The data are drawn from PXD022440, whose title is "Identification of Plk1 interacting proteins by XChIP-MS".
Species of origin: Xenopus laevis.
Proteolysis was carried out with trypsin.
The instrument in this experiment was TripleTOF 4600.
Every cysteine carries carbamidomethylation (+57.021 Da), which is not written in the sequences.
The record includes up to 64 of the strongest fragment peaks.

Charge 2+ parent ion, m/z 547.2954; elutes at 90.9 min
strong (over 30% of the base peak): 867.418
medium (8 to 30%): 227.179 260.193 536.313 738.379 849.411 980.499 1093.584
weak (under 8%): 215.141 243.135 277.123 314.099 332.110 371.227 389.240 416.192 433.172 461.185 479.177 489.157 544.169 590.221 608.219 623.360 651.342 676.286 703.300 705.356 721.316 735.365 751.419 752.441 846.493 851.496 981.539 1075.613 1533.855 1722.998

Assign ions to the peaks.
260.193 is y2 +LK, 389.240 is y3 +E, 536.313 is y4 +F, 651.342 is y5 +D, 738.379 is y6 +S, 867.418 is y7 +E, 980.499 is y8 +I, 227.179 is b2 +LI, 705.356 is b6, 371.227 is y3-H2O, 849.411 is y7-H2O, 1093.584 is precursor, 215.141 is int IE-CO, 243.135 is int IE, 277.123 is int FE, 314.099 is int ESD-H2O, 332.110 is int ESD

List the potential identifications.
LIESDFELK - 0.99

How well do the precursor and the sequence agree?
Computed m/z 547.2924, giving +5.4 ppm error.

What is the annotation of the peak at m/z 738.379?
The ion observed at m/z 738.379 is y6. It represents the last 6 residues (SDFELK), charge 1+.